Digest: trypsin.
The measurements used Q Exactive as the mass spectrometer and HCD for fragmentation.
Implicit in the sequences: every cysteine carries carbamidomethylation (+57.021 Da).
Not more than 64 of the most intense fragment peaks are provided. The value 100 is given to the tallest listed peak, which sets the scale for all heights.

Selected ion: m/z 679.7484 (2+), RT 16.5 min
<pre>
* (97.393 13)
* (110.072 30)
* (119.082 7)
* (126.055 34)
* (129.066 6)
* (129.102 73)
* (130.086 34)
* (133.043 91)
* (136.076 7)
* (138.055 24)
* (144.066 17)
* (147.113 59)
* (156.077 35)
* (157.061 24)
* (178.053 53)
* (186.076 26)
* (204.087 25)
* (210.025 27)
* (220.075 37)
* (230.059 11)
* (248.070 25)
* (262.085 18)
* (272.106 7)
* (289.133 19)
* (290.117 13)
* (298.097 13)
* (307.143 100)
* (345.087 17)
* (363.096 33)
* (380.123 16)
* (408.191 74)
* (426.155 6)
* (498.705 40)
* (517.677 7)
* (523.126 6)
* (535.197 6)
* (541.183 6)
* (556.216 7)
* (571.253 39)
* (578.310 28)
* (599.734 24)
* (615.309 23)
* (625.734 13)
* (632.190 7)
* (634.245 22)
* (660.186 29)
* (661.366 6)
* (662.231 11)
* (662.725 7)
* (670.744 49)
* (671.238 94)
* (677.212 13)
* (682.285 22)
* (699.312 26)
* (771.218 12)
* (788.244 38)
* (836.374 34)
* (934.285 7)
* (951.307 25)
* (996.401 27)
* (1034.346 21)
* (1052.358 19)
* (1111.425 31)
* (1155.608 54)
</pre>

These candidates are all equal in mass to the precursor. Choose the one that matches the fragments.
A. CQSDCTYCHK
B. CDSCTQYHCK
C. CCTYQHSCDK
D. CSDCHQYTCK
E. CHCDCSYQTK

D (CSDCHQYTCK). The b and y ion matches total 2 for A, 9 for B, 2 for C, 18 for D and 3 for E.

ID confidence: secure, 99%
Marked peaks: [(110.072, "imm(H)"), (129.102, "y1-H2O"), (130.086, "y1-NH3"), (133.043, "a1"), (136.076, "imm(Y)"), (147.113, "y1"), (220.075, "a2"), (230.059, "b2-H2O"), (248.070, "b2"), (262.085, "internal TC"), (289.133, "y2-H2O"), (290.117, "y2-NH3"), (298.097, "internal CH"), (307.143, "y2"), (345.087, "b3-H2O"), (363.096, "b3"), (408.191, "y3"), (426.155, "internal CHQ"), (498.705, "y7^2"), (517.677, "b8-H2O^2"), (523.126, "b4"), (541.183, "internal DCHQ"), (556.216, "y8^2"), (571.253, "y4"), (599.734, "y9^2"), (632.190, "a5"), (660.186, "b5"), (670.744, "p-H2O^2"), (671.238, "p-NH3^2"), (682.285, "y5-NH3"), (699.312, "y5"), (771.218, "b6-NH3"), (788.244, "b6"), (836.374, "y6"), (934.285, "b7-NH3"), (951.307, "b7"), (996.401, "y7"), (1034.346, "b8-H2O"), (1052.358, "b8"), (1111.425, "y8")]